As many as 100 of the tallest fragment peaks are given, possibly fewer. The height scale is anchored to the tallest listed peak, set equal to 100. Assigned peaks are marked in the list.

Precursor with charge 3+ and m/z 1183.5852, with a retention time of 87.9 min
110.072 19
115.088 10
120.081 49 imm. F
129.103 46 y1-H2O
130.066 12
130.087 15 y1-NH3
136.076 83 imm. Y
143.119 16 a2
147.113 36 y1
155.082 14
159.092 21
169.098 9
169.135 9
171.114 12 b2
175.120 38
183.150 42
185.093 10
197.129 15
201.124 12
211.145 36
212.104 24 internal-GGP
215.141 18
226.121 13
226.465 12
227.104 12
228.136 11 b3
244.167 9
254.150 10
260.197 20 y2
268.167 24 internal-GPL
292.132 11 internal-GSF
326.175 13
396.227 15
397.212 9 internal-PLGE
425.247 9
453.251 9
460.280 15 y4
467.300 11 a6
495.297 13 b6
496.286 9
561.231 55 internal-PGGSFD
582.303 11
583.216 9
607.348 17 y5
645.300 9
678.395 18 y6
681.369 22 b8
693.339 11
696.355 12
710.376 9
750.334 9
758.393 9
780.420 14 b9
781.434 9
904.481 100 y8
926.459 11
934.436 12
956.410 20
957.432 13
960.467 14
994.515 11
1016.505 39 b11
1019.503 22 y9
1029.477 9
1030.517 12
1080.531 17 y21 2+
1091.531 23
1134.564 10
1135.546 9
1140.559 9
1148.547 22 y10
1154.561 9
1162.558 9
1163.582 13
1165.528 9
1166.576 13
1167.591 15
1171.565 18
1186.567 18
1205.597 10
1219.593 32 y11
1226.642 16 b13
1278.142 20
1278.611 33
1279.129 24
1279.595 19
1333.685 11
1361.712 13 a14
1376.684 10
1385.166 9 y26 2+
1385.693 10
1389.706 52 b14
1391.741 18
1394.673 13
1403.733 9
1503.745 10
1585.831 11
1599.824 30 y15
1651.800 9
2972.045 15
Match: VAGGPLGEVVDPLYPGGSFDPLGLAEDPEAFAELK and a sodium ion in place of a proton (+21.982 Da), position not fixed by the fragments, probability 90%

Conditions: enzyme=trypsin. Fragmented by HCD.